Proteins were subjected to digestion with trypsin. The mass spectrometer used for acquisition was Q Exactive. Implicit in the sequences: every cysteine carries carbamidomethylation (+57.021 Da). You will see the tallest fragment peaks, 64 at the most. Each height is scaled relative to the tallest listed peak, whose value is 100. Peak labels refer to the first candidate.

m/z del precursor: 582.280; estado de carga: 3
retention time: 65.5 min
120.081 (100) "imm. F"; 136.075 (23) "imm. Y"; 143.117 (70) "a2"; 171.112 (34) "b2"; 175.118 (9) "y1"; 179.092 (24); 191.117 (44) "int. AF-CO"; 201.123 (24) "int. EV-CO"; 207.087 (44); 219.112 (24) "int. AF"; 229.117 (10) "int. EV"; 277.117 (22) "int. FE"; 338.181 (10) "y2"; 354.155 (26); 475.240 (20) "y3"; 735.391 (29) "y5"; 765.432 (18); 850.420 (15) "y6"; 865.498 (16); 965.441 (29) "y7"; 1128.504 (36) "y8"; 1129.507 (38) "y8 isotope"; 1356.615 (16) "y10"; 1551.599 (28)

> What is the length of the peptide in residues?
A total of 14 residues.

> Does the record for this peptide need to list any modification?
The answer is no.

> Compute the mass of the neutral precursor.
1743.818 Da, where the mass equals 3 times (m/z − 1.00728).

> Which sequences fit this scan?
AVAFEVYDDFLHYR [secure, 99%]

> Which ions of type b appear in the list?
b2.

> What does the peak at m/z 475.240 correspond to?
m/z 475.240 is due to y3, that is, the last 3 residues (HYR), charge 1+.

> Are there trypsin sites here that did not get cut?
Missed cleavages: none.